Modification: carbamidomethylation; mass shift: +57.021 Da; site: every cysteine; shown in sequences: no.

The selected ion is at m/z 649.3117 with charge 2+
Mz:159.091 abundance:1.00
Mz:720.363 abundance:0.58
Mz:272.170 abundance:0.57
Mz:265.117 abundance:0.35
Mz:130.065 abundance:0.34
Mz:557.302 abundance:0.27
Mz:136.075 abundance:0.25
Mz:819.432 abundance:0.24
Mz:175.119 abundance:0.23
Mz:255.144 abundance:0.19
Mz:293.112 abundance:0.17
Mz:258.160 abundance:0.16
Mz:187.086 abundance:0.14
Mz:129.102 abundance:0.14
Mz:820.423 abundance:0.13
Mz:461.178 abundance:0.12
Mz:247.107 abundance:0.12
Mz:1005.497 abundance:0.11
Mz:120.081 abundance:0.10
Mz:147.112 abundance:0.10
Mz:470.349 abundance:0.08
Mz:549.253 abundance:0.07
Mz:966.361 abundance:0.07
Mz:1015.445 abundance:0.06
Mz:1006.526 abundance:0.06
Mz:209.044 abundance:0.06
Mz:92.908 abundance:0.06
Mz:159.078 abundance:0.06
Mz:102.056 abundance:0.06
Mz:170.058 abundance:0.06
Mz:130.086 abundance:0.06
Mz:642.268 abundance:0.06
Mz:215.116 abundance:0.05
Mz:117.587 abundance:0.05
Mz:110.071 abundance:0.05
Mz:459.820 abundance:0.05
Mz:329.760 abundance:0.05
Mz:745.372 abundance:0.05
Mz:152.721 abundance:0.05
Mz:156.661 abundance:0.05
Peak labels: 102.056 -> a(1) | 136.075 -> immonium Y | 159.091 -> immonium W | 175.119 -> y(1) | 255.144 -> y(2)-NH3 | 265.117 -> a(2) | 272.170 -> y(2) | 293.112 -> b(2) | 461.178 -> b(3)-H2O | 557.302 -> y(5) | 720.363 -> y(6) | 819.432 -> y(7)
Ranked matches:
* EYWVYGVEPR (99%)
Formula: C62H84N14O17; Theoretical neutral mass: 1296.6139 Da; Backbone bonds with an ion: 6 of 9; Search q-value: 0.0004; From protein: Iron(III) dicitrate transport protein FecA (fecA, A0A0K2G9R9); Species: Nitrospira moscoviensis; Measured neutral mass: 1296.609 Da; Stretches of unproven order: E1-Y2, G6-E8

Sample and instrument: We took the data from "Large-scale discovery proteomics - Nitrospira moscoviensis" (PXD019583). organism=Nitrospira moscoviensis. Enzyme: trypsin. The measurements were made on Q Exactive.